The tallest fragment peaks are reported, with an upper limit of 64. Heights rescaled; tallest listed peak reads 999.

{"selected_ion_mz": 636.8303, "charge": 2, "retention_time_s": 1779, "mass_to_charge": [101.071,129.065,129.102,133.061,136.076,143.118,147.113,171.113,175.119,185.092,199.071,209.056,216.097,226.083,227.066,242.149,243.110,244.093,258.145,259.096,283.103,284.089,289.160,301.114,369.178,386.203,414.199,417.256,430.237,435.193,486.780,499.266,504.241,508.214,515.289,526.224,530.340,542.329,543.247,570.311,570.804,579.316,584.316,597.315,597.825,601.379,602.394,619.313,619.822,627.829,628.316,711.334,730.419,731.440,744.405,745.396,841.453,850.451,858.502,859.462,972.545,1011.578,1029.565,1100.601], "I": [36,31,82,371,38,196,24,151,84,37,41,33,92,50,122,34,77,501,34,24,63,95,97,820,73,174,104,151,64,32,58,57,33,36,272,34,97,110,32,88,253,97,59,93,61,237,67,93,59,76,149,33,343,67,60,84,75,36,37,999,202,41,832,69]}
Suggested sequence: N(deam)QGIEEALKNR (probable, 90%); else NQ(deam)GIEEALKNR (outside chance, 5%)
Chemical formula: C52H89N17O20 | Theoretical neutral mass: 1271.6470 Da | Precursor error: -0.7 ppm | Backbone bonds with an ion: 10 of 10 | Protein match: Vinculin (VCL, P18206) | Species: Homo sapiens | Observed mass: 1271.646 Da
Peak annotations, assuming the first:
imm Q	101.071
internal GI-CO	143.118
internal GI	171.113
y1+	175.119
a2+	216.097
b2-H2O+	226.083
b2-NH3+	227.066
b2+	244.093
b3-H2O+	283.103
b3-NH3+	284.089
y2+	289.160
b3+	301.114
a4+	386.203
b4+	414.199
y3+	417.256
y7++	430.237
y8++	486.780
y9++	515.289
y4+	530.340
y10-H2O++	570.311
y10-NH3++	570.804
y10++	579.316
y5+	601.379
prec-H2O++	627.829
prec-NH3++	628.316
y6+	730.419
y7-H2O+	841.453
y7+	859.462
y8+	972.545
y9+	1029.565

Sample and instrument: Taxonomy: Homo sapiens. Protease: trypsin. Note that fragmentation was by HCD.